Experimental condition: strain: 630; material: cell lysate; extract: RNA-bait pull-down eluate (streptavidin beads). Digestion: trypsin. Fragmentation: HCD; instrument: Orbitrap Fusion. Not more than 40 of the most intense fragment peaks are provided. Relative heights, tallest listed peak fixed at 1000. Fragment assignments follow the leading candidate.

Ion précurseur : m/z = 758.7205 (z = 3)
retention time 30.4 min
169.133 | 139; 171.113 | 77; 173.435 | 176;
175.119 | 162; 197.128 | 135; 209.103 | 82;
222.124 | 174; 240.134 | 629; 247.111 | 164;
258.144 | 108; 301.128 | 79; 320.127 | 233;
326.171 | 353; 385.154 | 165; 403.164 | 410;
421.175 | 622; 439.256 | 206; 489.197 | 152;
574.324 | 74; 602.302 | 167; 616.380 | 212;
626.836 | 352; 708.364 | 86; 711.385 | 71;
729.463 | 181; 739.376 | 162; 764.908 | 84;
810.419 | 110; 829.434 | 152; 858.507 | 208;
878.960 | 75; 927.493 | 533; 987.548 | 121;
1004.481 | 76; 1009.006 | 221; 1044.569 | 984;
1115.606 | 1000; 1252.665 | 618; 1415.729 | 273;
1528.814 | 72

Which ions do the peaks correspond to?
1115.606 → y10
1044.569 → y9
240.134 → b2-H2O
421.175 → b3
1252.665 → y11
927.493 → y16++
403.164 → b3-H2O
326.171 → int. PVE
626.836 → y11++
1415.729 → y12
1009.006 → y17++
616.380 → y5
858.507 → y7
439.256 → int. PVEL
729.463 → y6
739.376 → int. PVELYH
175.119 → y1
829.434 → y14++
169.133 → int. PV-CO
197.128 → int. PV
987.548 → y8
258.144 → b2
708.364 → y12++
764.908 → y13++
209.103 → int. HA
301.128 → int. YH
1004.481 → b8-H2O
878.960 → y15++
1528.814 → y13

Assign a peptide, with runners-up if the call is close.
EKM[Dioxidation]PVELYHAGEEITQLVR - 0.90